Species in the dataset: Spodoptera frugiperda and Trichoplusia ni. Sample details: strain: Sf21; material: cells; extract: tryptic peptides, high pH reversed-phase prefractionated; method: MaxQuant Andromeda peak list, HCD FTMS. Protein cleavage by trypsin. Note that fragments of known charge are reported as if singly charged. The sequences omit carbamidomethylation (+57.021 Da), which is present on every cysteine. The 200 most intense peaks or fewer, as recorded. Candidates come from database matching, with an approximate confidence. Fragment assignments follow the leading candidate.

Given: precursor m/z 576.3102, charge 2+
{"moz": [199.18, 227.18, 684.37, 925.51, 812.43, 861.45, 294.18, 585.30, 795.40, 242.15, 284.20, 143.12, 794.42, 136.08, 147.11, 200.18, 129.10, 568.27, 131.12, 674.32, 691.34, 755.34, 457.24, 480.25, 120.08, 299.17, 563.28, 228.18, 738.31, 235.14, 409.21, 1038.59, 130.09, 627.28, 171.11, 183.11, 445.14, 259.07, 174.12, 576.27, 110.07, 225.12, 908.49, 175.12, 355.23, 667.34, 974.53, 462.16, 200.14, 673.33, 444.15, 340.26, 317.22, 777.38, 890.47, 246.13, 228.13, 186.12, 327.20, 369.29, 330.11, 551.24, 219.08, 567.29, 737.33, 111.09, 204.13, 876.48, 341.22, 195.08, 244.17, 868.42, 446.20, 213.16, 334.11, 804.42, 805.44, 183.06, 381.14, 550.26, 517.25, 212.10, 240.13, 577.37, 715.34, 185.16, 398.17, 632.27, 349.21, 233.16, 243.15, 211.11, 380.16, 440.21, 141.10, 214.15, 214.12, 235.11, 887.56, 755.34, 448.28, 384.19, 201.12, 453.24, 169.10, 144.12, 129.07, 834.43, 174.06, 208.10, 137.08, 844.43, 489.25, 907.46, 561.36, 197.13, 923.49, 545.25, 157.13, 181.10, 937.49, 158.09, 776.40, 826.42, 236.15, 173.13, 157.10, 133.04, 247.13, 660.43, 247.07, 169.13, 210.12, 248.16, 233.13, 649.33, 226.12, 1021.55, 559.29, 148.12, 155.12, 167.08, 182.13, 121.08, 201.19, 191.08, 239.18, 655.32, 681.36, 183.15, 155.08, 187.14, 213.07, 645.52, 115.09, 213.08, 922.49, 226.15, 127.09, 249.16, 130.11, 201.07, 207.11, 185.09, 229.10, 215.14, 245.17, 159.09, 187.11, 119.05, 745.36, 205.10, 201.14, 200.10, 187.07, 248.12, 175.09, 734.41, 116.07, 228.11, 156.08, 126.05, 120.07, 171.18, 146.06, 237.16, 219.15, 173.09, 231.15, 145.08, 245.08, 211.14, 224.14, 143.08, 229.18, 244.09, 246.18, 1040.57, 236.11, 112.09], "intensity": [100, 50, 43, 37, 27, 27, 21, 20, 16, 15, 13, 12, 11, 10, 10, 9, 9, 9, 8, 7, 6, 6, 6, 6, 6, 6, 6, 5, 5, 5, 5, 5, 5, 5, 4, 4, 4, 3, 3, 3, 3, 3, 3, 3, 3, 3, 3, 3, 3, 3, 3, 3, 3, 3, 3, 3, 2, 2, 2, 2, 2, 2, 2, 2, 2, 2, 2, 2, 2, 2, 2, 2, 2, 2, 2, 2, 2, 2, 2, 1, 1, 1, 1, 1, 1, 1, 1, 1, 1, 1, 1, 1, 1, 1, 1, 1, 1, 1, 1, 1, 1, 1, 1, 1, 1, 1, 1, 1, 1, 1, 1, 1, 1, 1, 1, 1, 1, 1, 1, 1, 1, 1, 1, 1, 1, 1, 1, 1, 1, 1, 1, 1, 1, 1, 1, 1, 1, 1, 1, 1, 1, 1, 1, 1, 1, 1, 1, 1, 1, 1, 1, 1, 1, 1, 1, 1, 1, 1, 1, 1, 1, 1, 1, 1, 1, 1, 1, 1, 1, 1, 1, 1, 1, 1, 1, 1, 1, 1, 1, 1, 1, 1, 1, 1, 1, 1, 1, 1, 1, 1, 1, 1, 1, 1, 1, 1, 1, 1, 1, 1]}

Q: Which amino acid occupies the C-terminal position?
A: K, that is, lysine.

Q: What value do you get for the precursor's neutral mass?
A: 1150.606 Da; that is (m/z − 1.00728) times 2.

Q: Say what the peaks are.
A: imm F at 120.08; imm F+i at 121.08; y1-H2O at 129.10; y1-NH3 at 130.09; y1-H2O+i at 130.11; y1 at 147.11; y1+i at 148.12; a2 at 199.18; a2+i at 200.18; b2 at 227.18; b2+i at 228.18; b3 at 284.20; y2 at 294.18; int. GIQ at 299.17; int. M[+15.9949]AD at 334.11; y3 at 409.21; int. QM[+15.9949]AD at 462.16; y4 at 480.25; y5-CH4SO at 563.28; y5 at 627.28; y6-CH4SO at 691.34; y6-H2O at 737.33; y6-NH3 at 738.31; y6 at 755.34; y7-CH4SO at 804.42; y8-CH4SO at 861.45; y7 at 868.42; y9-CH4SO at 974.53

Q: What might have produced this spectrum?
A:
- LLGIQM[+15.9949]ADFK (prob. 0.99)

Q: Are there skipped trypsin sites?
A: The peptide contains none.